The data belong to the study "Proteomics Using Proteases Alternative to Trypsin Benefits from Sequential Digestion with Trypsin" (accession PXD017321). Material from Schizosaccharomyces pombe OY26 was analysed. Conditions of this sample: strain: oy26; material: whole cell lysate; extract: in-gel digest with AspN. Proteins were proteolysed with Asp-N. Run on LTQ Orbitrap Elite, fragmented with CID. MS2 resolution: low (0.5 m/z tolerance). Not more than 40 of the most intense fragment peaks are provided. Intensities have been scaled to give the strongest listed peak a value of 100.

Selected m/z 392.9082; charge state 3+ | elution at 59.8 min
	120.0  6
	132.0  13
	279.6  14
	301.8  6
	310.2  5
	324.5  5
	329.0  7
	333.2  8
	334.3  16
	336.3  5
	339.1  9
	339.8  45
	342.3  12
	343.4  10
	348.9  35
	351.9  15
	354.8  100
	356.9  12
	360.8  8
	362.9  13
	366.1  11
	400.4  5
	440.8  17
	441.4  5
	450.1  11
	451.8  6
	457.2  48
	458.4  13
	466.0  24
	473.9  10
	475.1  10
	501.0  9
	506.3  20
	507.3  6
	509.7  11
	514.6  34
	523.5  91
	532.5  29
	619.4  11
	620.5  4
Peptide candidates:
1) DGRKTIKVFL, probability 0.99
Chemical formula: C54H93N15O14; Monoisotopic mass: 1175.7026 Da; Intensity explained: 54%; Bond coverage: 7 of 9; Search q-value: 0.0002; Protein's organism: Schizosaccharomyces pombe; Residues the ladder does not order: G2-R3, V8-F9
Assigned peaks: y1 at 132.0 | y4 at 506.3 | y5 at 619.4 | y5^2 at 310.2 | y6^2 at 360.8 | y9^3 at 354.8 | b3 at 329.0 | b4 at 457.2 | b5^2 at 279.6 | b6^2 at 336.3 | b7^2 at 400.4 | b9^2 at 523.5 | y6-H2O^2 at 351.9 | b8-H2O^2 at 440.8 | immonium F at 120.0 | b4+i at 458.4 | y4+i at 507.3 | y5+i at 620.5